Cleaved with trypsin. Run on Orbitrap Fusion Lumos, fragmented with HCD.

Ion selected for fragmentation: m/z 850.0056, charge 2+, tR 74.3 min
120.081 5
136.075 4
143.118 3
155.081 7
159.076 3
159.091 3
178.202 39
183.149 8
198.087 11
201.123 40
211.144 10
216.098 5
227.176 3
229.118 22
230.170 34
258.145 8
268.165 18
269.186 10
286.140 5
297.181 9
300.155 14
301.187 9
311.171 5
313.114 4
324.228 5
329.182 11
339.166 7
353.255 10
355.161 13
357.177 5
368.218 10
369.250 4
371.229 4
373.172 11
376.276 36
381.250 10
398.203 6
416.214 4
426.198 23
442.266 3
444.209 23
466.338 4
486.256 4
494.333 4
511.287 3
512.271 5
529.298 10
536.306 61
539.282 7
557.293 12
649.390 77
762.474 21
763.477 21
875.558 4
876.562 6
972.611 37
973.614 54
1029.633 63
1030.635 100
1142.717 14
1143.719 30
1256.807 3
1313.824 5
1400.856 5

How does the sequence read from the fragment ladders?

Given a precursor m/z of 850.0056 and a charge of 2+, the neutral mass equals 1697.997 Da.

We read the y series from the C-terminus, starting from water plus a proton (19.018):
y1 376.276: +357.258 = K(+229.16)
y2 536.306: +160.030 = C(+57.02)
y3 649.390: +113.084 = L/I
y4 762.474: +113.084 = L/I
y5 875.558: +113.084 = L/I
y6 972.611: +97.053 = P
y7 1029.633: +57.022 = G
y8 1142.717: +113.084 = L/I
From the final y ion to the whole peptide (MH+): 556.29 = a gap that this step does not resolve

b ions in order from the N-terminus, measured from a proton (1.007):
b2 229.118: +228.111 = perhaps D + L/I, or E + V, or M + P (order unknown)
b3 300.155: +71.037 = A
b5 444.209: +144.054 = perhaps G + S (order unknown)
b6 557.293: +113.084 = L/I

The steps fix [228.111]A[144.054]LLGPLLLC[Carbamidomethyl]K[TMT6plex], where a mass stands for residues that they leave open. Leu and Ile weigh the same, so both are written L.

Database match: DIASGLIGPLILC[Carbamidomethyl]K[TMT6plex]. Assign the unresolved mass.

DI weighs 228.111, for the gap of 228.111.
SG weighs 144.053, for the gap of 144.054.
Calculated mass 1697.995 Da; observed 1697.997 Da.

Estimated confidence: 90%
Identified fragments: 155.081: GP internal; 159.076: AS internal; 183.149: PL-CO internal; 198.087: ASG-H2O internal; 201.123: a2; 211.144: PL internal; 216.098: ASG internal; 227.176: LI internal; 229.118: b2; 230.170: intact tag; 258.145: SGL internal; 268.165: IGP internal; 300.155: b3; 324.228: PLI internal; 329.182: IASG internal; 371.229: SGLI internal; 376.276: y1; 381.250: LIGP internal; 416.214: a5; 426.198: b5-H2O; 444.209: b5; 529.298: a6; 536.306: y2; 539.282: b6-H2O; 557.293: b6; 649.390: y3; 762.474: y4; 875.558: y5; 972.611: y6; 1029.633: y7; 1142.717: y8